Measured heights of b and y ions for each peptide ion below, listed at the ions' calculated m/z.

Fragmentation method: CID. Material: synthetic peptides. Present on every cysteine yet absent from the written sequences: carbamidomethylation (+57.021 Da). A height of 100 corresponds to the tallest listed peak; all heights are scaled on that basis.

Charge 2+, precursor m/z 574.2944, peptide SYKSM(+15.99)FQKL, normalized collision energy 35
449.247;100 y7++
769.391;90 y6
888.392;71 b7
897.486;37 y7
260.197;26 y2
508.747;24 b8++
530.778;17 y8++
760.333;17 b6
613.265;14 b5
535.324;13 y4
682.359;11 y5
251.103;10 b2
379.198;8 b3
466.230;7 b4
388.255;6 y3
1016.487;5 b8
444.700;3 b7++
341.683;1 y5++
268.166;1 y4++
1060.550;1 y8
307.136;1 b5++

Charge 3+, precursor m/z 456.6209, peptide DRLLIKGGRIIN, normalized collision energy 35
629.373;100 y6
611.388;99 b5
498.303;39 b4
618.401;34 b11++
379.238;28 y7++
427.266;17 b8++
435.780;12 y8++
561.859;12 b10++
757.468;12 y7
385.219;11 b3
572.352;9 y5
739.482;7 b6
505.317;7 b9++
315.190;7 y6++
398.756;5 b7++
515.330;4 y4
133.061;3 y1
626.914;3 y11++
272.135;2 b2
286.679;2 y5++
359.229;2 y3
246.145;2 y2
249.655;1 b4++
306.197;1 b5++
258.169;1 y4++
870.552;1 y8
796.504;1 b7
193.113;1 b3++
853.525;1 b8
1096.720;1 y10

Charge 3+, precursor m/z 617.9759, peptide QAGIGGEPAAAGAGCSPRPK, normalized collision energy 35
741.860;100 y16++
826.912;22 y18++
713.349;21 y15++
853.407;6 b19++
744.382;4 y6
801.404;4 y7
798.402;4 y17++
684.838;4 y14++
862.431;4 y19++
536.272;3 y11++
370.208;3 b4
465.235;2 y9++
497.319;2 y4
584.352;2 y5
929.462;2 y9
401.205;2 y7++
872.441;1 y8
804.881;1 b18++
200.103;1 b2
436.724;1 y8++
852.421;1 b10
244.166;1 y2
613.294;1 b7
427.230;1 b5
257.124;1 b3
1000.499;1 y10
620.317;1 y13++
500.753;1 y10++
484.251;1 b6
372.695;1 y6++
571.790;1 y12++
781.384;1 b9
1071.536;1 y11
400.267;1 y3
980.480;1 b12
710.347;1 b8
292.679;1 y5++
1239.626;1 y13
923.458;1 b11
1051.517;1 b13
249.163;1 y4++
1142.573;1 y12
1268.569;1 b15

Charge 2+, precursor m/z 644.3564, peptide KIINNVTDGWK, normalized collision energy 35
1046.526;100 y9
898.499;83 b8
390.214;75 y3
933.442;53 y8
1159.611;51 y10
606.288;24 y5
1141.600;21 b10
819.400;21 y7
705.357;14 y6
505.241;11 y4
355.270;11 b3
955.521;11 b9
682.425;9 b6
783.472;6 b7
242.186;5 b2
333.192;4 y2
469.313;3 b4
571.304;2 b10++
523.767;2 y9++
580.309;1 y10++
583.356;1 b5
392.240;1 b7++
478.264;1 b9++
410.203;1 y7++
353.182;1 y6++

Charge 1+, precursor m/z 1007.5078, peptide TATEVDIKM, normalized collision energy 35
730.362;100 b7
617.278;99 b6
506.264;29 y4
502.251;25 b5
391.237;25 y3
835.423;22 y7
605.333;20 y5
403.182;18 b4
858.457;16 b8
734.375;9 y6
906.460;4 y8

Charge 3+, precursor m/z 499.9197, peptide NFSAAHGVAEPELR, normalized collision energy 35
618.820;100 y12++
514.298;20 y4
575.304;17 y11++
262.119;16 b2
714.378;10 y6
257.653;10 y4++
692.354;8 y13++
288.203;6 y2
539.786;5 y10++
643.341;4 y5
392.690;3 b8++
784.374;3 b8
428.209;2 b9++
175.119;2 y1
420.188;2 b4
984.453;2 b10
349.151;2 b3
491.225;1 b5
605.778;1 b12++
357.693;1 y6++
870.468;1 y8
314.646;1 b6++
685.305;1 b7
541.257;1 b11++
417.246;1 y3
435.738;1 y8++
855.411;1 b9
628.284;1 b6
504.267;1 y9++
492.730;1 b10++
343.156;1 b7++
407.227;1 y7++
322.174;1 y5++
662.320;1 b13++
813.446;1 y7
209.126;1 y3++
1007.527;1 y9
1078.564;1 y10
1081.506;1 b11

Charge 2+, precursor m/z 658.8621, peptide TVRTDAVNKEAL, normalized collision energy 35
593.315;100 b11++
557.796;78 b10++
743.405;53 b7
857.448;41 b8
573.299;38 b5
744.425;30 y7
985.543;28 b9
574.320;19 y5
644.336;14 b6
558.804;13 y10++
493.275;9 b9++
357.224;7 b3
460.277;7 y4
960.500;5 y9
859.452;2 y8
372.206;2 b7++
201.123;2 b2
429.227;2 b8++
332.182;1 y3
458.272;1 b4
673.388;1 y6
372.716;1 y7++
608.338;1 y11++
430.230;1 y8++
337.198;1 y6++
203.139;1 y2
1116.601;1 y10
1185.622;1 b11

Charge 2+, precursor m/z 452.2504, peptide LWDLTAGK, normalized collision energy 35
604.330;100 y6
300.171;39 b2
790.409;12 y7
415.198;8 b3
489.303;7 y5
376.219;5 y4
395.708;2 y7++
528.282;2 b4
275.171;1 y3
204.134;1 y2
757.388;1 b7
629.329;1 b5
147.113;1 y1
700.366;1 b6
245.155;1 y5++

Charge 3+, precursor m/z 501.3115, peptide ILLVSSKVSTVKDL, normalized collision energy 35
638.380;100 y12++
581.838;12 y11++
227.175;10 b2
532.303;8 y10++
694.922;4 y13++
340.259;3 b3
662.372;3 y6
439.328;2 b4
420.781;2 b8++
741.487;2 b7
575.340;1 y5
464.297;1 b9++
474.292;1 y4
685.916;1 b13++
331.690;1 y6++
840.555;1 b8
371.247;1 b7++
375.224;1 y3
445.271;1 y8++
761.440;1 y7
526.360;1 b5
381.224;1 y7++
628.403;1 b12++
247.129;1 y2
288.174;1 y5++
613.392;1 b6
927.587;1 b9
1127.703;1 b11
1063.599;1 y10
889.535;1 y8
1162.668;1 y11
237.650;1 y4++
976.567;1 y9
188.116;1 y3++

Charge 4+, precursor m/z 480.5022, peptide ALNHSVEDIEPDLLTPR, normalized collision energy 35
554.767;100 b10++
376.190;80 b7++
660.807;78 b12++
578.960;60 y15+++
490.246;47 b9++
717.349;46 b13++
433.704;42 b8++
373.219;37 y3
622.331;37 b6
436.230;26 b4
603.293;26 b11++
866.400;25 b8
311.669;25 b6++
470.759;24 y8++
406.237;19 y7++
185.128;19 b2
751.373;17 b7
599.388;16 y5
540.946;14 y14+++
1108.527;14 b10
272.172;12 y2
979.484;10 b9
486.303;10 y4
924.479;9 y16++
300.197;7 y5++
262.135;6 b5++
299.171;6 b3
527.301;5 y9++
187.113;5 y3++
714.414;5 y6
175.119;4 y1
523.262;4 b5
649.335;2 y11++
824.415;2 b15++
698.870;2 y12++
218.619;2 b4++
742.386;1 y13++
811.467;1 y7
810.915;1 y14++
940.510;1 y8